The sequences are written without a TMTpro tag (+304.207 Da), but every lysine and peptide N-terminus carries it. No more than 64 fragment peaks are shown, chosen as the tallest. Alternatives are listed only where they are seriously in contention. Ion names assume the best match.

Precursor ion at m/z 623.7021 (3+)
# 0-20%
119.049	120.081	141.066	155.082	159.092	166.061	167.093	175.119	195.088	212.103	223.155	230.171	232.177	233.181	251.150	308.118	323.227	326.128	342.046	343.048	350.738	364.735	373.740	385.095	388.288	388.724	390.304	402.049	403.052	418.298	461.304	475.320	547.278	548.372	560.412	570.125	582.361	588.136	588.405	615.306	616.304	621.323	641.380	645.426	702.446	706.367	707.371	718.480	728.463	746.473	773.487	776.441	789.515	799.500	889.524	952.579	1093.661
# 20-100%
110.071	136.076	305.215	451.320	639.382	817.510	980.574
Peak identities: y1 +K = 451.32; y2 +M = 582.36; y3 +G = 639.38; y4 +H = 776.44; y4++ = 388.72; y5 +I = 889.52; b1 +L = 418.30; b2 +G = 475.32; b3 +L = 588.41; b4 +G = 645.43; b5 +T = 746.47; b6 +A = 817.51; b7 +Y = 980.57; b8 +I = 1093.66; b5-H2O = 728.46; b6-H2O = 799.50; a1 = 390.30; a3 = 560.41; a5 = 718.48; a6 = 789.52; a7 = 952.58; HG-CO internal = 167.09; HG internal = 195.09; IH-CO internal = 223.16; IH internal = 251.15; HGM internal = 326.13; imm(H) = 110.07; imm(Y) = 136.08; whole tag = 305.22
ID: LGLGTAYIHGMK, 99%
Mods: only the fixed ones
Calculated mass: 1868.0839 Da
Mass error: +0.3 ppm
Explained intensity: 75%
Backbone bonds with an ion: 11 of 11
From protein: Dolichol-phosphate mannosyltransferase subunit 1 (DPM1, O60762)
Position in protein: 96-107
Measured neutral mass: 1868.084 Da
Order not fixed by the main ion series: none

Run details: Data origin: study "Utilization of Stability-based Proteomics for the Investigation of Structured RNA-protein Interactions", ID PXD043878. The sample analysed here came from Homo sapiens. Sample conditions: strain: LNCaP; material: nuclear lysate. Digested with trypsin. Instrument and fragmentation method: Orbitrap Exploris 480, HCD.